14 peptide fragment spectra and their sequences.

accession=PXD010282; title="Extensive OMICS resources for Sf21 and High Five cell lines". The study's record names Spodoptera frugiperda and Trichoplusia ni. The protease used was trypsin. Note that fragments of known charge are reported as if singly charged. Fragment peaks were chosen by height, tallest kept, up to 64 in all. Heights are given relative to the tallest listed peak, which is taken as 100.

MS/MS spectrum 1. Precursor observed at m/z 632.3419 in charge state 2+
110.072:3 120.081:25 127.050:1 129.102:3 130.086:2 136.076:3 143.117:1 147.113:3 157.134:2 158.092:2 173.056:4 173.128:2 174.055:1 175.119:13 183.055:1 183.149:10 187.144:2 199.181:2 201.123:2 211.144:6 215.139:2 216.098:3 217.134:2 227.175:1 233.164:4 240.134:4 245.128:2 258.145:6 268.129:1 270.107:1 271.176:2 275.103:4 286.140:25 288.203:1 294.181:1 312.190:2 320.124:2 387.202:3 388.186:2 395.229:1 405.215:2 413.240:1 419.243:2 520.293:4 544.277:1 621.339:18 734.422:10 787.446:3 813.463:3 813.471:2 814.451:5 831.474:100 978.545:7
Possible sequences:
1. GDLFPLTTMLR (very strong)
Formula: C57H94N14O16S
Theoretical neutral mass: 1262.6693 Da
Cleavages seen: 9 of 10
Observed mass: 1262.669 Da
Annotated peaks: 175.119 [y1]; 288.203 [y2]; 419.243 [y3]; 520.293 [y4]; 621.339 [y5]; 734.422 [y6]; 831.474 [y7]; 978.545 [y8]; 173.056 [b2]; 286.140 [b3]; 158.092 [y1-NH3]; 271.176 [y2-NH3]; 813.463 [y7-H2O]; 814.451 [y7-NH3]; 268.129 [b3-H2O]; 258.145 [a3]; 183.149 [internal PL-CO]; 187.144 [internal LT-CO]; 211.144 [internal PL]; 215.139 [internal LT]; 217.134 [internal FP-CO]; 245.128 [internal FP]; 294.181 [internal PLT-H2O]; 312.190 [internal PLT]; 413.240 [internal PLTT]; 544.277 [internal PLTTM]; 120.081 [Imm-F]

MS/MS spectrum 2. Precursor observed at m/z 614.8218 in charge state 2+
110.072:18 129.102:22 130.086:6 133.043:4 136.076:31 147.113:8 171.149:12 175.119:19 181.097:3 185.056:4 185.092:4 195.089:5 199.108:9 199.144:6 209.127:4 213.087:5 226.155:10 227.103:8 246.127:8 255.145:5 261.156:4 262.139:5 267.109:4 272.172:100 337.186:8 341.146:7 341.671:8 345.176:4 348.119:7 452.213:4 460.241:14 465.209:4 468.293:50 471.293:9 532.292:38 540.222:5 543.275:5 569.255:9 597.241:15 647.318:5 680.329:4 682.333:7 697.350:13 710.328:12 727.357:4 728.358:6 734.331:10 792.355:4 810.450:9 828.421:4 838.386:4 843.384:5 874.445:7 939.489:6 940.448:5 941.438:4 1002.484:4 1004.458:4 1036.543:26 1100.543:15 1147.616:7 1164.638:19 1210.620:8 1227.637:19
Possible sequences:
1. KPENIDPM[Oxidation]LR (very strong)
Formula: C52H89N15O17S
Theoretical neutral mass: 1227.6282 Da
Cleavages seen: 7 of 9
Observed mass: 1227.629 Da
Annotated peaks: 175.119 [y1]; 532.292 [y4]; 647.318 [y5]; 874.445 [y7]; 1100.543 [y9]; 226.155 [b2]; 697.350 [b6]; 941.438 [b8]; 468.293 [y4-CH4SO]; 810.450 [y7-CH4SO]; 939.489 [y8-CH4SO]; 1036.543 [y9-CH4SO]; 209.127 [b2-NH3]; 337.186 [b3-H2O]; 452.213 [b4-NH3]; 680.329 [b6-NH3]

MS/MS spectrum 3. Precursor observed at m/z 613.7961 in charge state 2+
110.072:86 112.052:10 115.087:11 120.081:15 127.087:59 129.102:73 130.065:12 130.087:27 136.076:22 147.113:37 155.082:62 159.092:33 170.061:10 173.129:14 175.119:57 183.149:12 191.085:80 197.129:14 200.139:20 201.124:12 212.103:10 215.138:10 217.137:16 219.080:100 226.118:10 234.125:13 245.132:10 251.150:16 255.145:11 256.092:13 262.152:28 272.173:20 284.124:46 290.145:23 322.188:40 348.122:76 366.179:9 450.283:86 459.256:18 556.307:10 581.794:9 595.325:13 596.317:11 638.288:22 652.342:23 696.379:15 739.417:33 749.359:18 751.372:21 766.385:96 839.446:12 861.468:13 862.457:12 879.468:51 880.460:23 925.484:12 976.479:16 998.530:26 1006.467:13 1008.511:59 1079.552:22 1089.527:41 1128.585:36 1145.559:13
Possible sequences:
1. M[Oxidation]AEINSDFRK (very strong)
Formula: C51H83N15O18S
Theoretical neutral mass: 1225.5761 Da
Cleavages seen: 7 of 9
Observed mass: 1225.578 Da
Annotated peaks: 147.113 [y1]; 450.283 [y3]; 652.342 [y5]; 766.385 [y6]; 879.468 [y7]; 1008.511 [y8]; 1079.552 [y9]; 219.080 [b2]; 348.122 [b3]; 129.102 [y1-H2O]; 130.087 [y1-NH3]; 749.359 [y6-NH3]; 155.082 [b2-CH4SO]; 284.124 [b3-CH4SO]; 191.085 [a2]; 581.794 [p-CH4SO^2+]; 120.081 [Imm-F]

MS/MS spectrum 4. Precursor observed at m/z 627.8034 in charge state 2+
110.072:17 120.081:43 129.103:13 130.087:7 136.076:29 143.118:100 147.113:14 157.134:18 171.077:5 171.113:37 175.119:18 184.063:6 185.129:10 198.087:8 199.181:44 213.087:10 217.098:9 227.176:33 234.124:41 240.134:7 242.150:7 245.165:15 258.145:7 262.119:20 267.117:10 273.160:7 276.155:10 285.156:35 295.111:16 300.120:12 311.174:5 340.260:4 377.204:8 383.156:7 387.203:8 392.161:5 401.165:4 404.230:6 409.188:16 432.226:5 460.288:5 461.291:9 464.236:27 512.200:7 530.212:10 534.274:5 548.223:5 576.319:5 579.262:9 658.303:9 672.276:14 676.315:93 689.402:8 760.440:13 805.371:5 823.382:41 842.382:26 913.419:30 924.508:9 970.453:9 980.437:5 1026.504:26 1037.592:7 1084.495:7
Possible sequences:
1. GINFFPDSTEK (very strong)
Formula: C57H83N13O19
Theoretical neutral mass: 1253.5928 Da
Cleavages seen: 9 of 10
Observed mass: 1253.592 Da
Annotated peaks: 147.113 [y1]; 276.155 [y2]; 377.204 [y3]; 464.236 [y4]; 579.262 [y5]; 676.315 [y6]; 823.382 [y7]; 970.453 [y8]; 1084.495 [y9]; 171.113 [b2]; 285.156 [b3]; 432.226 [b4]; 129.103 [y1-H2O]; 130.087 [y1-NH3]; 258.145 [y2-H2O]; 658.303 [y6-H2O]; 805.371 [y7-H2O]; 143.118 [a2]; 404.230 [a4]; 213.087 [internal PD]; 234.124 [internal NF-CO]; 262.119 [internal NF]; 300.120 [internal PDS]; 401.165 [internal PDST]; 409.188 [internal NFF]; 530.212 [internal PDSTE]; 120.081 [Imm-F]

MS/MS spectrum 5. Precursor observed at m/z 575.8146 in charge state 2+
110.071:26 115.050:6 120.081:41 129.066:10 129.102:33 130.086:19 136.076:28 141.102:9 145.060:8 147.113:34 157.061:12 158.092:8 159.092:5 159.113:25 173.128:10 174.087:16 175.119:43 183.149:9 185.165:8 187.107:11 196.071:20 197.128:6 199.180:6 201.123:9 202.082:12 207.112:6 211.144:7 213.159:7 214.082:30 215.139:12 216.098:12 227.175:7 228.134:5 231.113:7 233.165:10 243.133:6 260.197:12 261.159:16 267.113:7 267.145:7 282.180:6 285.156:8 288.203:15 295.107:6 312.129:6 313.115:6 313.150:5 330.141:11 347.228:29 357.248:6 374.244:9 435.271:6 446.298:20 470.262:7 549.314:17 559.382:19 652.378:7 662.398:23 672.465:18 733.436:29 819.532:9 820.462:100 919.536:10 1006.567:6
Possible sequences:
1. GSSVSALNFLR (very strong)
Formula: C50H83N15O16
Theoretical neutral mass: 1149.6142 Da
Cleavages seen: 9 of 10
Observed mass: 1149.615 Da
Annotated peaks: 175.119 [y1]; 288.203 [y2]; 435.271 [y3]; 549.314 [y4]; 662.398 [y5]; 733.436 [y6]; 820.462 [y7]; 919.536 [y8]; 1006.567 [y9]; 145.060 [b2]; 158.092 [y1-NH3]; 214.082 [b3-H2O]; 313.150 [b4-H2O]; 120.081 [Imm-F]

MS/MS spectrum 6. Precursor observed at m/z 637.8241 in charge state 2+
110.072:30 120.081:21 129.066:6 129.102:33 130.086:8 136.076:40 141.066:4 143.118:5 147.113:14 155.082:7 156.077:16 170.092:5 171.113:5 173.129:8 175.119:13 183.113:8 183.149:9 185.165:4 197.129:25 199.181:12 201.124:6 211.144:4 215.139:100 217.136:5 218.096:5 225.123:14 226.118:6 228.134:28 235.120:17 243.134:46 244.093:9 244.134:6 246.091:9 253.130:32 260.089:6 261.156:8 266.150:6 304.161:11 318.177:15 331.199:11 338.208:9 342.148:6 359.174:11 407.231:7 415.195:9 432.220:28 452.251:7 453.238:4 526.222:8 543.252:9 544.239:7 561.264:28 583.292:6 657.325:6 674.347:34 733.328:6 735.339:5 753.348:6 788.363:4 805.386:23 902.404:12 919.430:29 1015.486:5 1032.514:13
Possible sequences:
1. ELLNMLENGNK (very strong)
Formula: C53H91N15O19S
Theoretical neutral mass: 1273.6336 Da
Cleavages seen: 9 of 10
Observed mass: 1273.634 Da
Annotated peaks: 147.113 [y1]; 261.156 [y2]; 318.177 [y3]; 432.220 [y4]; 561.264 [y5]; 674.347 [y6]; 805.386 [y7]; 919.430 [y8]; 1032.514 [y9]; 243.134 [b2]; 129.102 [y1-H2O]; 130.086 [y1-NH3]; 415.195 [y4-NH3]; 543.252 [y5-H2O]; 544.239 [y5-NH3]; 657.325 [y6-NH3]; 788.363 [y7-NH3]; 902.404 [y8-NH3]; 1015.486 [y9-NH3]; 225.123 [b2-H2O]; 338.208 [b3-H2O]; 452.251 [b4-H2O]; 453.238 [b4-NH3]; 583.292 [b5-H2O]; 215.139 [a2]; 218.096 [internal NM-CO]; 228.134 [internal LN]; 244.093 [internal EN]; 246.091 [internal NM]; 359.174 [internal LNM]

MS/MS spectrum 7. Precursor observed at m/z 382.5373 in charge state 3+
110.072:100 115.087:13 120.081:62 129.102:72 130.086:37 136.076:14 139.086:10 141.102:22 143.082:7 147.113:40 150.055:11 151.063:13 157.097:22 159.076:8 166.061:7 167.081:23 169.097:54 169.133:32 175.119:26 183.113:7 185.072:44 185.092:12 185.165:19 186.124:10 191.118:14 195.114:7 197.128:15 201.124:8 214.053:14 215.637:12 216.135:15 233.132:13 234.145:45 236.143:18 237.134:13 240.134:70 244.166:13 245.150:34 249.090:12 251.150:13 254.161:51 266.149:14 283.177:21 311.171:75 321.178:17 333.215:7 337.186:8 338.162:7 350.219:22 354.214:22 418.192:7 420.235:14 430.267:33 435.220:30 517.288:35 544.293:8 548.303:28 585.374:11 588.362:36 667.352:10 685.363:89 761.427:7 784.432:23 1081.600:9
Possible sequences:
1. TM[Oxidation]LVHLNSSK (very strong)
Formula: C48H84N14O16S
Theoretical neutral mass: 1144.5910 Da
Cleavages seen: 8 of 9
Observed mass: 1144.590 Da
Annotated peaks: 147.113 [y1]; 234.145 [y2]; 321.178 [y3]; 435.220 [y4]; 548.303 [y5]; 685.363 [y6]; 784.432 [y7]; 249.090 [b2]; 129.102 [y1-H2O]; 130.086 [y1-NH3]; 216.135 [y2-H2O]; 418.192 [y4-NH3]; 667.352 [y6-H2O]; 185.092 [b2-CH4SO]; 761.427 [b7-CH4SO]; 350.219 [internal LVH]; 110.072 [Imm-H]

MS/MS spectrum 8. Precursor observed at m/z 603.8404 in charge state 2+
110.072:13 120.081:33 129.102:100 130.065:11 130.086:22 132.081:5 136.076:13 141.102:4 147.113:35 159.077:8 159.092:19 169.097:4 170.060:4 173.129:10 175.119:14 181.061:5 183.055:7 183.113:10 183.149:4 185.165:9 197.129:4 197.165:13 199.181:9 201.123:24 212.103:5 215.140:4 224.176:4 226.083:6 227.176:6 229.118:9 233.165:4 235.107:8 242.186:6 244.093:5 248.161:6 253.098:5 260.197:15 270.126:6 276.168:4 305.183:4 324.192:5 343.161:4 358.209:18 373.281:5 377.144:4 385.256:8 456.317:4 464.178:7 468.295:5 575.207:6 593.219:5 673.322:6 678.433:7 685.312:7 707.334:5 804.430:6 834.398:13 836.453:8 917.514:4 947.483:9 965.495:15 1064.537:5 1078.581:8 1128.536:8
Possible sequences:
1. KIESFNDILK (very strong)
Formula: C55H91N13O17
Theoretical neutral mass: 1205.6656 Da
Cleavages seen: 6 of 9
Protein's organism: Spodoptera frugiperda
Observed mass: 1205.666 Da
Annotated peaks: 147.113 [y1]; 260.197 [y2]; 373.281 [y3]; 836.453 [y7]; 965.495 [y8]; 1078.581 [y9]; 242.186 [b2]; 834.398 [b7]; 947.483 [b8]; 129.102 [y1-H2O]; 130.086 [y1-NH3]; 224.176 [b2-H2O]; 343.161 [internal NDI]; 377.144 [internal FND]; 464.178 [internal SFND]; 120.081 [Imm-F]

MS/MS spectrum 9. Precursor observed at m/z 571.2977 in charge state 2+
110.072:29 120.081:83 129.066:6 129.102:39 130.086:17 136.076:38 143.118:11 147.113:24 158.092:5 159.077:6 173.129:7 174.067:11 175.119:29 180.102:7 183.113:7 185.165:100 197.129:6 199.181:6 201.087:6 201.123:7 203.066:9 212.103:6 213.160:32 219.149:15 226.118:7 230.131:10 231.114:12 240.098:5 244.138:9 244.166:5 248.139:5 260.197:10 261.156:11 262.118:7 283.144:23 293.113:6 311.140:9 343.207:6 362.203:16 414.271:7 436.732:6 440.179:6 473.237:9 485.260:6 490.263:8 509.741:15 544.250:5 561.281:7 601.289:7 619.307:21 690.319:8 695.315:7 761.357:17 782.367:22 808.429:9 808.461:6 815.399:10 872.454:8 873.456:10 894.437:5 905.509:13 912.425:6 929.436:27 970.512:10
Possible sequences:
1. LVFYEQTNK (very strong)
Formula: C53H80N12O16
Theoretical neutral mass: 1140.5815 Da
Cleavages seen: 7 of 8
Observed mass: 1140.581 Da
Annotated peaks: 147.113 [y1]; 261.156 [y2]; 362.203 [y3]; 490.263 [y4]; 619.307 [y5]; 782.367 [y6]; 929.436 [y7]; 213.160 [b2]; 129.102 [y1-H2O]; 130.086 [y1-NH3]; 473.237 [y4-NH3]; 601.289 [y5-H2O]; 185.165 [a2]; 283.144 [internal FY-CO]; 293.113 [internal YE]; 311.140 [internal FY]; 440.179 [internal FYE]; 120.081 [Imm-F]; 136.076 [Imm-Y]

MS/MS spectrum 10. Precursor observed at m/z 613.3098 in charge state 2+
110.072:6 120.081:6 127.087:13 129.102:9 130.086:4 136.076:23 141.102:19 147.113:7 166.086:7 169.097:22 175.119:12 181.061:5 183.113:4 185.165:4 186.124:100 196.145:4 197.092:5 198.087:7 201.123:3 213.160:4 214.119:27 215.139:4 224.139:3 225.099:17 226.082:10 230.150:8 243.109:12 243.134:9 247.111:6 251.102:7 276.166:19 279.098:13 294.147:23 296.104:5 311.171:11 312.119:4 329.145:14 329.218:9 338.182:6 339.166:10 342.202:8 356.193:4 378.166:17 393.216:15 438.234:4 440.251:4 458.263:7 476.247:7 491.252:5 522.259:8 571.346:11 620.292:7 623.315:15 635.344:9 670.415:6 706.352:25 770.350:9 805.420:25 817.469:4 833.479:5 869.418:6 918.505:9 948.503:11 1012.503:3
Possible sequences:
1. NVDYVIEVM[Oxidation]K (very strong)
Formula: C54H88N12O18S
Theoretical neutral mass: 1224.6060 Da
Cleavages seen: 7 of 9
Observed mass: 1224.605 Da
Annotated peaks: 147.113 [y1]; 294.147 [y2]; 393.216 [y3]; 522.259 [y4]; 635.344 [y5]; 1012.503 [y8]; 214.119 [b2]; 329.145 [b3]; 129.102 [y1-H2O]; 130.086 [y1-NH3]; 230.150 [y2-CH4SO]; 329.218 [y3-CH4SO]; 458.263 [y4-CH4SO]; 571.346 [y5-CH4SO]; 670.415 [y6-CH4SO]; 833.479 [y7-CH4SO]; 948.503 [y8-CH4SO]; 197.092 [b2-NH3]; 312.119 [b3-NH3]; 186.124 [a2]; 342.202 [internal VIE]; 378.166 [internal VDY]; 491.252 [internal DYVI]; 136.076 [Imm-Y]

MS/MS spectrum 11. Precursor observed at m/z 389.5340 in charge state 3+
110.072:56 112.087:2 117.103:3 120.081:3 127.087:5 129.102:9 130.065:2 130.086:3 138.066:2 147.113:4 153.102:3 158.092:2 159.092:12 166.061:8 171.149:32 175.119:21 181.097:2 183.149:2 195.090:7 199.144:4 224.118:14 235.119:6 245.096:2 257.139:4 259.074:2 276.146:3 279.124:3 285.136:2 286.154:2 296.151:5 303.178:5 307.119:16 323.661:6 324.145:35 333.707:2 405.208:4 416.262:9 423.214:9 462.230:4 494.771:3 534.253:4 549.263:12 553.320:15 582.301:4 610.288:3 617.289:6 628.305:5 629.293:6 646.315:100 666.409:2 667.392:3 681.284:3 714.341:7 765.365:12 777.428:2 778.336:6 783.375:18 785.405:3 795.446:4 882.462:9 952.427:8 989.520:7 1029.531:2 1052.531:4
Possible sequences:
1. HFPPMRPER (strong)
Formula: C52H79N17O12S
Theoretical neutral mass: 1165.5815 Da
Cleavages seen: 4 of 8
Protein's organism: Spodoptera frugiperda
Observed mass: 1165.580 Da
Annotated peaks: 175.119 [y1]; 785.405 [y6]; 882.462 [y7]; 1029.531 [y8]; 285.136 [b2]; 158.092 [y1-NH3]; 286.154 [y2-H2O]; 423.214 [b7-H2O^2+]; 257.139 [a2]; 110.072 [Imm-H]; 112.087 [Imm-R-NH3]; 120.081 [Imm-F]

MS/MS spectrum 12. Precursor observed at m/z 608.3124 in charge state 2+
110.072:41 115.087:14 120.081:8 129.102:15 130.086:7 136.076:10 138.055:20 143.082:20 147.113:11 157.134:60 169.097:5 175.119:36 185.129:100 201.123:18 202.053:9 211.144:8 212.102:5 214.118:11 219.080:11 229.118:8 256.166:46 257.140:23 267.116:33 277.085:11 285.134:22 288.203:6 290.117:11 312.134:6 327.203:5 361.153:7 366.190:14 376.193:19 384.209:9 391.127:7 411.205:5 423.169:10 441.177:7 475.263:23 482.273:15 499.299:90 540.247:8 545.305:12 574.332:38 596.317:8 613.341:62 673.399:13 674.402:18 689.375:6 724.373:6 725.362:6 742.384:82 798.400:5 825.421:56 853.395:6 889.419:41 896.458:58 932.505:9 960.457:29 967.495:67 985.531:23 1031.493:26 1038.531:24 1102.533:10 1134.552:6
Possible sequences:
1. IAAAM[Oxidation]ENPNLR (very strong)
Formula: C50H86N16O17S
Theoretical neutral mass: 1214.6078 Da
Cleavages seen: 9 of 10
Protein's organism: Trichoplusia ni
Observed mass: 1214.610 Da
Annotated peaks: 175.119 [y1]; 288.203 [y2]; 499.299 [y4]; 613.341 [y5]; 742.384 [y6]; 889.419 [y7]; 960.457 [y8]; 1031.493 [y9]; 1102.533 [y10]; 185.129 [b2]; 256.166 [b3]; 327.203 [b4]; 482.273 [y4-NH3]; 596.317 [y5-NH3]; 724.373 [y6-H2O]; 725.362 [y6-NH3]; 825.421 [y7-CH4SO]; 896.458 [y8-CH4SO]; 967.495 [y9-CH4SO]; 1038.531 [y10-CH4SO]; 157.134 [a2]; 115.087 [internal AA-CO]; 143.082 [internal AA]; 212.102 [internal NP]; 214.118 [internal AAA]; 219.080 [internal AM[Oxidation]]; 277.085 [internal M[Oxidation]E]; 290.117 [internal AAM[Oxidation]]; 361.153 [internal AAAM[Oxidation]]; 391.127 [internal M[Oxidation]EN]

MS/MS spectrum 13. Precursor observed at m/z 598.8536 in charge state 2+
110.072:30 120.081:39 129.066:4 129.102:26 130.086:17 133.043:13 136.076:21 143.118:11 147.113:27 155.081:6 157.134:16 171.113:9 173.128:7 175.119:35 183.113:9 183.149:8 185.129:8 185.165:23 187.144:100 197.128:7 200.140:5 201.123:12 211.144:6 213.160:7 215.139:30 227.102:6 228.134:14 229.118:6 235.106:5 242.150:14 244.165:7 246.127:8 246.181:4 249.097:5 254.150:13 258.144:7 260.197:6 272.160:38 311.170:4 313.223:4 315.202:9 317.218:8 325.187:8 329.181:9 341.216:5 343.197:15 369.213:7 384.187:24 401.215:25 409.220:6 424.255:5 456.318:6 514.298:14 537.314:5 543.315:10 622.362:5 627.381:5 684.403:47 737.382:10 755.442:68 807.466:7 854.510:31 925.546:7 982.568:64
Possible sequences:
1. TLGAVAGIIPER (very strong)
Formula: C53H93N15O16
Theoretical neutral mass: 1195.6925 Da
Cleavages seen: 9 of 11
Observed mass: 1195.693 Da
Annotated peaks: 175.119 [y1]; 401.215 [y3]; 514.298 [y4]; 627.381 [y5]; 684.403 [y6]; 755.442 [y7]; 854.510 [y8]; 925.546 [y9]; 982.568 [y10]; 215.139 [b2]; 272.160 [b3]; 343.197 [b4]; 384.187 [y3-NH3]; 197.128 [b2-H2O]; 254.150 [b3-H2O]; 325.187 [b4-H2O]; 424.255 [b5-H2O]; 187.144 [a2]; 244.165 [a3]; 315.202 [a4]; 129.066 [internal GA]; 143.118 [internal LG-CO]; 171.113 [internal LG]; 183.149 [internal IP-CO]; 211.144 [internal IP]; 227.102 [internal PE]; 228.134 [internal GAV]; 242.150 [internal LGA]; 341.216 [internal LGAV]

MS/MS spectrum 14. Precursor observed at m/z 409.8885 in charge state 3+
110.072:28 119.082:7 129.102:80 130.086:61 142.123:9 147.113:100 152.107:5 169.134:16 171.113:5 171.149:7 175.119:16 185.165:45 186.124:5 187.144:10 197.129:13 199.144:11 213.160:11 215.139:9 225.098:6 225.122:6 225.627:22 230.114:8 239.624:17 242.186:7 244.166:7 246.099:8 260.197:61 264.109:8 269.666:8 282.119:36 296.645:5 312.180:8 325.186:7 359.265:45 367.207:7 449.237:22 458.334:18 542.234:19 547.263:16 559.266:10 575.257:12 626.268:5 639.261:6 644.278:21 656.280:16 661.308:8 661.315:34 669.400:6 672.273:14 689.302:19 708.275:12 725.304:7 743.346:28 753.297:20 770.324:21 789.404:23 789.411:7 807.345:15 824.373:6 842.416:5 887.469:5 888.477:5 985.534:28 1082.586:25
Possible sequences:
1. GSHIM[Oxidation]NNVVIK (very strong)
Formula: C52H90N16O16S
Theoretical neutral mass: 1226.6441 Da
Cleavages seen: 7 of 10
Observed mass: 1226.644 Da
Annotated peaks: 147.113 [y1]; 260.197 [y2]; 359.265 [y3]; 458.334 [y4]; 282.119 [b3]; 542.234 [b5]; 656.280 [b6]; 770.324 [b7]; 129.102 [y1-H2O]; 130.086 [y1-NH3]; 242.186 [y2-H2O]; 264.109 [b3-H2O]; 639.261 [b6-NH3]; 753.297 [b7-NH3]; 110.072 [Imm-H]